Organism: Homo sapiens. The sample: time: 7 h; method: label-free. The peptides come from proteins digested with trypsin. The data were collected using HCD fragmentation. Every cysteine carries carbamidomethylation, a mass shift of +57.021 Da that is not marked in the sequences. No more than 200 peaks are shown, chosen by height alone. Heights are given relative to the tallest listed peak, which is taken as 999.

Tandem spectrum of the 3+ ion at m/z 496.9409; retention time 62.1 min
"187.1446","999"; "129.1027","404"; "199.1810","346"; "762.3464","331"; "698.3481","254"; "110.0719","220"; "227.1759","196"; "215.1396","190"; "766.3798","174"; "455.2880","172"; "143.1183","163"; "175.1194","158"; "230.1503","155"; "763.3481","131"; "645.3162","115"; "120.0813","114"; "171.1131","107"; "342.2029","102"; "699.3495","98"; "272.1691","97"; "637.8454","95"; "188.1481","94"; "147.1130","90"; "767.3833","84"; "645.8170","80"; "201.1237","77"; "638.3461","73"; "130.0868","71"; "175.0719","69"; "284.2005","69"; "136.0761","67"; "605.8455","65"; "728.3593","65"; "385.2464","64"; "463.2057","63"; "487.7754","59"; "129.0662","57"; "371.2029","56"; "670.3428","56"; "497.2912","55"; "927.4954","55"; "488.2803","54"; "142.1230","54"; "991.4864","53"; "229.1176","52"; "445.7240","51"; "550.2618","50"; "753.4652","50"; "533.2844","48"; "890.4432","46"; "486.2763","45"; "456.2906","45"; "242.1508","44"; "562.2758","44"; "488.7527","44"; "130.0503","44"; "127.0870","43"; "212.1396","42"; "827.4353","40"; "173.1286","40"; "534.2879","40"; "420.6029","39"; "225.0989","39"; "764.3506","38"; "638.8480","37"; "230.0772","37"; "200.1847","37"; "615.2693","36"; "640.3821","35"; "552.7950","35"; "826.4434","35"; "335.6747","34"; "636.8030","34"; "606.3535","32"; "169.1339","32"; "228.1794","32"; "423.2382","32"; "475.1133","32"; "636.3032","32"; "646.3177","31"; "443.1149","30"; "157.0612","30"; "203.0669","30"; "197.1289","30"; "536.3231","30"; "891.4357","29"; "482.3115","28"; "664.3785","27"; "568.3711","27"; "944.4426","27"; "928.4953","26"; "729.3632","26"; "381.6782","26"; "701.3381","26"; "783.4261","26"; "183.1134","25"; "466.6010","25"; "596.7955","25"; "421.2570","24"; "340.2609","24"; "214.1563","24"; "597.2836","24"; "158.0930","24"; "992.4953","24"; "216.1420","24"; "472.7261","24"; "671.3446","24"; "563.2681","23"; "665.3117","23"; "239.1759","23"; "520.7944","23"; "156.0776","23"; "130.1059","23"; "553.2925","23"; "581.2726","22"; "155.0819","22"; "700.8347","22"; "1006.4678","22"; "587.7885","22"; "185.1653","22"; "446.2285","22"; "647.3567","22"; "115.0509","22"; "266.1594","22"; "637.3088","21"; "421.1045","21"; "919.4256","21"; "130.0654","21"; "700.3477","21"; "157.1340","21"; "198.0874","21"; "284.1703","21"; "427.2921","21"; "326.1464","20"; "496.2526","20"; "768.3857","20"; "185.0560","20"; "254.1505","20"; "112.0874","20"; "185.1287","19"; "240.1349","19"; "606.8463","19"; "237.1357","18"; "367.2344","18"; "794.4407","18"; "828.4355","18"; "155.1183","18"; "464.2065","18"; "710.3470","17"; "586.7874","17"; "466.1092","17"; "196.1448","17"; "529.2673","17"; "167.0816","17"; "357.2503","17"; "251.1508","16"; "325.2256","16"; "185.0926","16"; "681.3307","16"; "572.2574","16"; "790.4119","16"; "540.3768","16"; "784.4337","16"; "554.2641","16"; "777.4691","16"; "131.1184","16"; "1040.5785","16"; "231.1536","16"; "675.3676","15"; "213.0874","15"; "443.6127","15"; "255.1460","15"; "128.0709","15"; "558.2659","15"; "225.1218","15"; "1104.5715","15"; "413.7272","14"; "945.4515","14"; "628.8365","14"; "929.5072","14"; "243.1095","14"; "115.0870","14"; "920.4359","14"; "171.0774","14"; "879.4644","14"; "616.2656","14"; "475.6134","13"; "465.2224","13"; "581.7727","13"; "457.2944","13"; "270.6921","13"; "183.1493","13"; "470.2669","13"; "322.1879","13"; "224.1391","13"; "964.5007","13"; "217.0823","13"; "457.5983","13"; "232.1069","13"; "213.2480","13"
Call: TIGILTKPDLM(ox)DR
Reliability: 0.99
Chemical formula: C64H113N17O21S | Matched intensity: 34% | Bonds covered: 7 of 12 | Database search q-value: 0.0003 | From protein: Interferon-induced GTP-binding protein Mx2 (MX2, P20592) | Taxon: Homo sapiens
Assignments:
a_2: 187.14
y_6: 762.35
y_6-CH4SO: 698.35
b_2: 215.14
y_1: 175.12
y_6+i: 763.35
y_6-CH4SO+i: 699.35
y_11^2: 637.85
a_2+i: 188.15
y_11^2+i: 638.35
y_11-CH4SO^2: 605.85
b_4: 385.25
y_8-CH4SO: 927.50
y_8: 991.49
y_7^2: 445.72
y_4: 550.26
y_7: 890.44
y_6+2i: 764.35
y_11^2+2i: 638.85
y_9^2: 552.80
y_7-CH4SO: 826.44
b_2-H2O: 197.13
y_8-CH4SO+i: 928.50
y_6^2: 381.68
y_1-NH3: 158.09
y_8+i: 992.50
b_2+i: 216.14
y_9-CH4SO^2: 520.79
y_9^2+i: 553.29
y_7^2+i: 446.23
y_6-CH4SO+2i: 700.35
b_3-H2O: 254.15
imm. R-NH3: 112.09
b_4-H2O: 367.23
a_4: 357.25
y_9-CH4SO: 1040.58
y_9: 1104.57
y_7-CH4SO^2: 413.73
y_11-H2O^2: 628.84
parent-CH4SO^3: 475.61